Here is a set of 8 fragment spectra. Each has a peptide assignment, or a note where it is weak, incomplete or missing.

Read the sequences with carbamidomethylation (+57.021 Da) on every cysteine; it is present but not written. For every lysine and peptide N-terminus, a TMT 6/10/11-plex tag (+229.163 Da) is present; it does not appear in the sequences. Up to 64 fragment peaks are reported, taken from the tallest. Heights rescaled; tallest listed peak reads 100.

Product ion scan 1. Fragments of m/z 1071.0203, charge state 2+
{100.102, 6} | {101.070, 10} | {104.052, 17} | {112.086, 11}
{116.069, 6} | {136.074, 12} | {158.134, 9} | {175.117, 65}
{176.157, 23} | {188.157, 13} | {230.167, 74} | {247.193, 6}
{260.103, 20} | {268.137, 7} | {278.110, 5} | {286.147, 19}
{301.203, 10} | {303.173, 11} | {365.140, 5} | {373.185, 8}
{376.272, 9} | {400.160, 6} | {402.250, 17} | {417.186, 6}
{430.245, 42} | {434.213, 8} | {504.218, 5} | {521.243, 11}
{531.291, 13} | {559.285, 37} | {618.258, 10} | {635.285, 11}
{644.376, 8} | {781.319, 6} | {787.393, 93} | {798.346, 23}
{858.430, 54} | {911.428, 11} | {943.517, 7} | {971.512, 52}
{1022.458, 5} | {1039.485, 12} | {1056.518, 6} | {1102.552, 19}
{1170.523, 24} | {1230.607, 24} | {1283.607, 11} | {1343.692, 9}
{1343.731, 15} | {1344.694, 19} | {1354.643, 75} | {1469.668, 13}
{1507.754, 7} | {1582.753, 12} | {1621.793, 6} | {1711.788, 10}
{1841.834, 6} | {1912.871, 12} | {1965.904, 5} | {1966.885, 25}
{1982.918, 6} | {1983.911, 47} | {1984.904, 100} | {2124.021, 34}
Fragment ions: nothing assigned
First choice: unidentified

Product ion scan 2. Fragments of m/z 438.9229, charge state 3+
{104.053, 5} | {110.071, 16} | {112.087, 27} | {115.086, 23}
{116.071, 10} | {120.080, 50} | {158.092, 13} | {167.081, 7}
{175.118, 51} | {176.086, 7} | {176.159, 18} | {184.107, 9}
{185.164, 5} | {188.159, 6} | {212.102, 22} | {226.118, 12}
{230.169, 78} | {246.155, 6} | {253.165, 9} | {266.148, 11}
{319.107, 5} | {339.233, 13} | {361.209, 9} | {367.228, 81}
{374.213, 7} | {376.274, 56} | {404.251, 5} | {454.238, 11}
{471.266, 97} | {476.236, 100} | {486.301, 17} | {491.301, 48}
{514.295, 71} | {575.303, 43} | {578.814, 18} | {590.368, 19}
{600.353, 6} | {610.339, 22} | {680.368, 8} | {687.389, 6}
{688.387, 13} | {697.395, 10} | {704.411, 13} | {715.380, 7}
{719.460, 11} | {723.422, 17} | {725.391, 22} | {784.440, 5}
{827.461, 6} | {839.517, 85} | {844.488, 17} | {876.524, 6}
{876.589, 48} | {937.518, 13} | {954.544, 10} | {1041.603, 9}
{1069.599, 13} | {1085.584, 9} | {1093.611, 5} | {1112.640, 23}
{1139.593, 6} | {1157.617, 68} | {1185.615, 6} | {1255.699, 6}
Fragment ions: 376.274: y1 +K; 491.301: y2 +D; 246.155: y2²⁺; 590.368: y3 +V; 704.411: y4 +N; 367.228: b1 +H; 514.295: b2 +F; 725.391: b4 +PN; 687.389: y4-NH3; 784.440: y5-NH3; 339.233: a1; 486.301: a2; 697.395: a4; 110.071: imm H; 120.080: imm F; 230.169: intact tag
First choice: HFPNVDK
Certainty: 95%
Mass error: -2.2 ppm
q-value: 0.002
Taxon: Nematostella vectensis

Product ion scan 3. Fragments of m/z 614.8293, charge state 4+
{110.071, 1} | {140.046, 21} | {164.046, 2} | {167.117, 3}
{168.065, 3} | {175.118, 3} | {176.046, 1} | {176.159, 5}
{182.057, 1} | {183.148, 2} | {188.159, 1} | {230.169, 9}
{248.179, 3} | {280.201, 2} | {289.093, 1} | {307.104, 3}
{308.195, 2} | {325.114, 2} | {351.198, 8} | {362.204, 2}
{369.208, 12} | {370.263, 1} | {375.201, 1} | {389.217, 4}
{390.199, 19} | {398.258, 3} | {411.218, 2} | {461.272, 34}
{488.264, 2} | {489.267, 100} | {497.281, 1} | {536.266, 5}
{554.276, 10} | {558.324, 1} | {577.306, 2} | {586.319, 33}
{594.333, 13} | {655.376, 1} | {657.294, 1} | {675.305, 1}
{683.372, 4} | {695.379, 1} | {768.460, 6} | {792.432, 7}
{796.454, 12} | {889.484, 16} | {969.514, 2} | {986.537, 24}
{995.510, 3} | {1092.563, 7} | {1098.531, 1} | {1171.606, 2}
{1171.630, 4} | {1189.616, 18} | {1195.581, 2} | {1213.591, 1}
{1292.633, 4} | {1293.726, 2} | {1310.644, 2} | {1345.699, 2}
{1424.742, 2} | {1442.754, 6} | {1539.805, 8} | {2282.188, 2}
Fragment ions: nothing assigned
First choice: no reliable match

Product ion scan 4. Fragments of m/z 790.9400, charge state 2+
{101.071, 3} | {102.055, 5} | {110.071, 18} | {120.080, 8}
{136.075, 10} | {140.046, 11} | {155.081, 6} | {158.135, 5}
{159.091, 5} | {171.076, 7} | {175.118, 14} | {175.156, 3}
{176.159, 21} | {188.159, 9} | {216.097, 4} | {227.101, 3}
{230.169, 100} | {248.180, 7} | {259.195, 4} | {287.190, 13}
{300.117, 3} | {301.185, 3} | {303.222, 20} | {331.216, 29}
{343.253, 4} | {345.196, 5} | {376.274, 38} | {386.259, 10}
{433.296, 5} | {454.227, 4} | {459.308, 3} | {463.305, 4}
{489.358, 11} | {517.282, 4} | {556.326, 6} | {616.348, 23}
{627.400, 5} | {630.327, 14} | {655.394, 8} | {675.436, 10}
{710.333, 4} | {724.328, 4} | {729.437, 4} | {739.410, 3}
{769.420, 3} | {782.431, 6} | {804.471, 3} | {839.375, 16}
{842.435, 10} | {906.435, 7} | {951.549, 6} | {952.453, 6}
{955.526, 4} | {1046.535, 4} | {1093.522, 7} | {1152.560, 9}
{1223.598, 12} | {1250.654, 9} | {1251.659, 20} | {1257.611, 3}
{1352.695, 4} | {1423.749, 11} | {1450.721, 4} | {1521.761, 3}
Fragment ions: 376.274: y1 +K; 489.358: y2 +L; 675.436: y3 +W; 804.471: y4 +E; 951.549: y5 +F; 1250.654: y8 +PSD; 331.216: b1 +T; 630.327: b4 +PSD; 906.435: b6 +FE; 303.222: a1; 300.117: int PSD; 102.055: imm E; 120.080: imm F; 159.091: imm W; 230.169: intact tag
First choice: TPSDFEWLK
Certainty: 85%
Mass error: +0.2 ppm
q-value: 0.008

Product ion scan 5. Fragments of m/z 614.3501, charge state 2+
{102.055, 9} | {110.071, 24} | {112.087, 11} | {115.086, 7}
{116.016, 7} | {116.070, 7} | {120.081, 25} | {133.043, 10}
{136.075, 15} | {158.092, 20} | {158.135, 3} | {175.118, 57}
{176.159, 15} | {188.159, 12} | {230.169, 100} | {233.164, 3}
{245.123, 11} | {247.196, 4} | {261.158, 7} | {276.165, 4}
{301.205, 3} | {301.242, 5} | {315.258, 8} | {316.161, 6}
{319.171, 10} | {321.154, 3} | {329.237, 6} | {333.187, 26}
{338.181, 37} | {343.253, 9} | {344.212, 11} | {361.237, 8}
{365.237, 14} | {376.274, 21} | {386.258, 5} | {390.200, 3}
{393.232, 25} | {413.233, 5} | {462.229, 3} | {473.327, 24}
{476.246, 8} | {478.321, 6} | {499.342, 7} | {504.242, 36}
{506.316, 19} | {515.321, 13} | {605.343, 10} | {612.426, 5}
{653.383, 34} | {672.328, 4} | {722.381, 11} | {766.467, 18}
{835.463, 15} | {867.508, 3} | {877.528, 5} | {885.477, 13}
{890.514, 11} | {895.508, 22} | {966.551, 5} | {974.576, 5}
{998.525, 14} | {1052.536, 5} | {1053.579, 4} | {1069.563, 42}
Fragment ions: 175.118: y1 +R; 338.181: y2 +Y; 329.237: b1 +V; 386.258: b2 +G; 499.342: b3 +I; 612.426: b4 +L; 890.514: b6 +YD; 1053.579: b7 +Y; 158.092: y1-NH3; 321.154: y2-NH3; 301.242: a1; 605.343: precursor-H2O²⁺; 112.087: imm R-NH3; 136.075: imm Y; 230.169: intact tag
First choice: VGILYDYR
Certainty: 75%

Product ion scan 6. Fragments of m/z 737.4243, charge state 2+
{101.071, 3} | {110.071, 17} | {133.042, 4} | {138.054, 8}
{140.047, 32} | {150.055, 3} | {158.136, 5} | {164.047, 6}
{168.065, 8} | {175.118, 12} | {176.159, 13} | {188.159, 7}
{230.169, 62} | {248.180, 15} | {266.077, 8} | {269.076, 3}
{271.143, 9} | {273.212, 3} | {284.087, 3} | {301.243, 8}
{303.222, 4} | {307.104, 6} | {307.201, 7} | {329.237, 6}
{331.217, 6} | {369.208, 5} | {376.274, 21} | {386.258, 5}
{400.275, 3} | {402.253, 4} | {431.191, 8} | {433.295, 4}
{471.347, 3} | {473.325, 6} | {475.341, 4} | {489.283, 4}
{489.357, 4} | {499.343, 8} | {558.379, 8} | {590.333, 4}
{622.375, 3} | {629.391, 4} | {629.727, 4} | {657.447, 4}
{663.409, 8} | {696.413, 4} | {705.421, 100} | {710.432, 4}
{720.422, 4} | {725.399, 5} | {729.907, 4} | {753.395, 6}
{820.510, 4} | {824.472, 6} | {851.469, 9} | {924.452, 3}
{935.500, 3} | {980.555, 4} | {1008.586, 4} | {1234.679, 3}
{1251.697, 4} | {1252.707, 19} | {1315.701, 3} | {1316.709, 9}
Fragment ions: 376.274: y1 +K; 475.341: y2 +V; 622.375: y3 +M(ox); 331.217: b1 +T; 402.253: b2 +A; 489.283: b3 +S; 590.333: b4 +T; 753.395: b5 +Y; 558.379: y3-CH4SO; 657.447: y4-CH4SO; 820.510: y5-CH4SO; 1008.586: y7-CH4SO; 935.500: b7-CH4SO; 303.222: a1; 725.399: a5; 705.421: precursor-CH4SO²⁺; 230.169: intact tag
First choice: TASTYVM(ox)VK
Certainty: 90%
Mass error: +1.8 ppm
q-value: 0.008

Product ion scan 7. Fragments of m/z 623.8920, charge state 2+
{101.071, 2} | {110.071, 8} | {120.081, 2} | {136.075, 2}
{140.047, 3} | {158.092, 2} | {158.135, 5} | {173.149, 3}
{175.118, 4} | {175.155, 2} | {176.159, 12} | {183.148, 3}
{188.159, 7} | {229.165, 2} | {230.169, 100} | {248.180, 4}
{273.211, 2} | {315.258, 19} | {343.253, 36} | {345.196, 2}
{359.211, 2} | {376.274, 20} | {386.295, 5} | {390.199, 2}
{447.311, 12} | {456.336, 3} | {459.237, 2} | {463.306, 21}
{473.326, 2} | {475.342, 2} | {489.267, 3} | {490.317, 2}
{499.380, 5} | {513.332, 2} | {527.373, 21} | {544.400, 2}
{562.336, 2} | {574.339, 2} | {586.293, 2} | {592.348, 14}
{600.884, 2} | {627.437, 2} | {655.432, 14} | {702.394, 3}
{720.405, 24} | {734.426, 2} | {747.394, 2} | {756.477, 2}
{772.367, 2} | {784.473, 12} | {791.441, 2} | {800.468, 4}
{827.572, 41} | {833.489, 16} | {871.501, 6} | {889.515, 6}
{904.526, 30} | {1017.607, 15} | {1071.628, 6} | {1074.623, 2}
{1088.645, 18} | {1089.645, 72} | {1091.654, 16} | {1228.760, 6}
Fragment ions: 376.274: y1 +K; 463.306: y2 +S; 592.348: y3 +E; 720.405: y4 +Q; 833.489: y5 +I; 904.526: y6 +A; 343.253: b1 +L; 527.373: b3 +AI; 655.432: b4 +Q; 784.473: b5 +E; 871.501: b6 +S; 574.339: y3-H2O; 702.394: y4-H2O; 315.258: a1; 386.295: a2; 499.380: a3; 627.437: a4; 756.477: a5; 101.071: imm Q; 230.169: intact tag
First choice: LAIQESK
Certainty: 95%
Mass error: -0.3 ppm
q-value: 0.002
Taxon: Nematostella vectensis

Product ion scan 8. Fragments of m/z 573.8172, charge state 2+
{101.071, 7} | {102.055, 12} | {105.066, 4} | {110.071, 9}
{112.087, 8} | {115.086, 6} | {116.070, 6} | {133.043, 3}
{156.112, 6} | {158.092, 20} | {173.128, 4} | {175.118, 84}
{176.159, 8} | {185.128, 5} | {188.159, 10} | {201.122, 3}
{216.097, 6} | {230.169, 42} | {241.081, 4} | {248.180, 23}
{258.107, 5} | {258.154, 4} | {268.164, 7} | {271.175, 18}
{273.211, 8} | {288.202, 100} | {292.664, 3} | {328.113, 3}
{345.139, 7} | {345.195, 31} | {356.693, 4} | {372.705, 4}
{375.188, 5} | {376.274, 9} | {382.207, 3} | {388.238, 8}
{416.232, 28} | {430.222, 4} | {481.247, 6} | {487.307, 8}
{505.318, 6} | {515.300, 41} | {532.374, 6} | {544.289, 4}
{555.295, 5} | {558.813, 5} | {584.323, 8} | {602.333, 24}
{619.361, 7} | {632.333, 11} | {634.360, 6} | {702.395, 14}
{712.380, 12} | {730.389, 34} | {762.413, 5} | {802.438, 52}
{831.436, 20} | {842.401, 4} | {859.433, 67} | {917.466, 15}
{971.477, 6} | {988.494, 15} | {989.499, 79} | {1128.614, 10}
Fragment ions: 175.118: y1 +R; 288.202: y2 +I; 632.333: y5 +SQE; 802.438: y7 +AV; 345.195: b1 +D; 416.232: b2 +A; 515.300: b3 +V; 602.333: b4 +S; 730.389: b5 +Q; 859.433: b6 +E; 158.092: y1-NH3; 271.175: y2-NH3; 584.323: b4-H2O; 712.380: b5-H2O; 842.401: b6-NH3; 388.238: a2; 487.307: a3; 702.395: a5; 831.436: a6; 216.097: int SQ; 258.107: int QE; 345.139: int SQE; 101.071: imm Q; 102.055: imm E; 112.087: imm R-NH3; 230.169: intact tag
First choice: DAVSQEIR
Certainty: 95%
Mass error: -3.9 ppm
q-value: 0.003
Taxon: Nematostella vectensis

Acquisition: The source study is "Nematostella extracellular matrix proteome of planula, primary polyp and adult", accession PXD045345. The sample under study is from Nematostella vectensis. Digestion protease: trypsin. The measurements were made on Q Exactive.